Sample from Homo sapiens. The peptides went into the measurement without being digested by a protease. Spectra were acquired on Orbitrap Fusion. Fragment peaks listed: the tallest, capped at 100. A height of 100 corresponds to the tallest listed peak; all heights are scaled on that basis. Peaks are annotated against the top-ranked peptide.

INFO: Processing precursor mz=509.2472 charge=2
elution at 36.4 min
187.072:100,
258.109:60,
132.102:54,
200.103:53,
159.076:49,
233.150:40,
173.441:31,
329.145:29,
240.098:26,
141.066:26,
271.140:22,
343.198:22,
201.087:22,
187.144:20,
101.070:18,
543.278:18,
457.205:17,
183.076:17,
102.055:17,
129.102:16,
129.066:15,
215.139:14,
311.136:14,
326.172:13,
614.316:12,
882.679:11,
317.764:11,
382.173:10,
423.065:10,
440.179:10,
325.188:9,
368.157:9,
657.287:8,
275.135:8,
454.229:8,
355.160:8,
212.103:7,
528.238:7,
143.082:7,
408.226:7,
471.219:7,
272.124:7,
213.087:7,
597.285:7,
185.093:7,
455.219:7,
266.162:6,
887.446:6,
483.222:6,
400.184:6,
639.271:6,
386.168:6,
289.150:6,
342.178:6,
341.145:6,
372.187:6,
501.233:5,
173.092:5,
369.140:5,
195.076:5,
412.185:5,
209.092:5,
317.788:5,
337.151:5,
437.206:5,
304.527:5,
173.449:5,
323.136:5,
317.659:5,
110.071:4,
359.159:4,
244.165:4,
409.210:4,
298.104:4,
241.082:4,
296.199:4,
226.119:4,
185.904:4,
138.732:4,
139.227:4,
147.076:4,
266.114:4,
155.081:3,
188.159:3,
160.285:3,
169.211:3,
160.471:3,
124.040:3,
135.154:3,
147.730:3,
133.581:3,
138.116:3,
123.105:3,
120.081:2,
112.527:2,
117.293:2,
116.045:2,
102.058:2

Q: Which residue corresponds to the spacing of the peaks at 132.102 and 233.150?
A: The distance between the peaks is 101.048, which fits the residue mass of threonine (T), 101.048.

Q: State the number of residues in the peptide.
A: Length: 10 residues.

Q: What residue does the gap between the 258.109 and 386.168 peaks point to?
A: The two peaks differ by 128.059; this matches glutamine (Q), residue mass 128.059.

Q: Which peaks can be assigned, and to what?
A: b2 = 187.072, b3 = 258.109, y1 = 132.102, int. AQ = 200.103, a2 = 159.076, y2 = 233.150, int. EAQ = 329.145, b3-H2O = 240.098, int. AQA = 271.140, y3-H2O = 343.198, int. EA = 201.087, imm Q = 101.070, y5-H2O = 543.278, b5 = 457.205, int. EA-H2O = 183.076, imm E = 102.055, y2-H2O = 215.139, int. EAQ-H2O = 311.136, y6-H2O = 614.316, b5-NH3 = 440.179, b4-H2O = 368.157, b7 = 657.287, b6 = 528.238, int. AA = 143.082, int. AAE = 272.124, int. EAQA = 400.184, b7-H2O = 639.271, b4 = 386.168, int. AQAA = 342.178, int. EQT-H2O = 341.145, int. EA-CO = 173.092, b4-NH3 = 369.140, int. EQT = 359.159

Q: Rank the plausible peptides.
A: GEAQAAEQTI
P(correct): 99%

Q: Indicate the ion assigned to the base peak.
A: The peak at m/z 187.072 comes from b2, that is, the first 2 residues (GE), charge 1+.

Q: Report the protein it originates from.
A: Solute carrier family 12 member 4 (SLC12A4, Q9UP95), residues 740 to 749.